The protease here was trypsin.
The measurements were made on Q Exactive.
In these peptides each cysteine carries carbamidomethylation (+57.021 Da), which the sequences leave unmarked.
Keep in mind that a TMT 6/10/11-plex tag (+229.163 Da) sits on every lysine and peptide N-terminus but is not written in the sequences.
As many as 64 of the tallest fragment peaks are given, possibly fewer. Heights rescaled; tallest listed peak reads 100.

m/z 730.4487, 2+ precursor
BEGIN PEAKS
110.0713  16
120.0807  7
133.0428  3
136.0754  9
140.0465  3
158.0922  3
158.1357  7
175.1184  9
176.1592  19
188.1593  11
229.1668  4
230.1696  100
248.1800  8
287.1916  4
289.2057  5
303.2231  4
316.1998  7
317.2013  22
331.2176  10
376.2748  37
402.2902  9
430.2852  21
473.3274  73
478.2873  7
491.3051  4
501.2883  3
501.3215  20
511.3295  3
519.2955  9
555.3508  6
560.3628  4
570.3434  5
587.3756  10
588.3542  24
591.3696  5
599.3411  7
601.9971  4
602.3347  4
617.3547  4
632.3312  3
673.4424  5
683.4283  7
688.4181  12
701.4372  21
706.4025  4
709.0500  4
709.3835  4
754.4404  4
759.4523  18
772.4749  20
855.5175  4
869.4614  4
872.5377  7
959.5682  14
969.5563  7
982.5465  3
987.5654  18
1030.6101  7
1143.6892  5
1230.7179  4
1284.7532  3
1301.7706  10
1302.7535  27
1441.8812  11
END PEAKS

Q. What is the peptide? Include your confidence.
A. {"SLASLATNPK": "99%"}

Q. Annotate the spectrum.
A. 230.1696 -> tag ion | 473.3274 -> y2 | 376.2748 -> y1 | 588.3542 -> b4 | 317.2013 -> b1 | 430.2852 -> b2 | 701.4372 -> b5 | 772.4749 -> b6 | 501.3215 -> b3 | 987.5654 -> b8 | 759.4523 -> y5 | 959.5682 -> y7 | 688.4181 -> y4 | 587.3756 -> y3 | 402.2902 -> a2 | 683.4283 -> b5-H2O | 872.5377 -> y6 | 1030.6101 -> y8 | 969.5563 -> b8-H2O | 289.2057 -> a1 | 673.4424 -> a5 | 570.3434 -> b4-H2O | 1143.6892 -> y9 | 560.3628 -> a4 | 855.5175 -> b7-H2O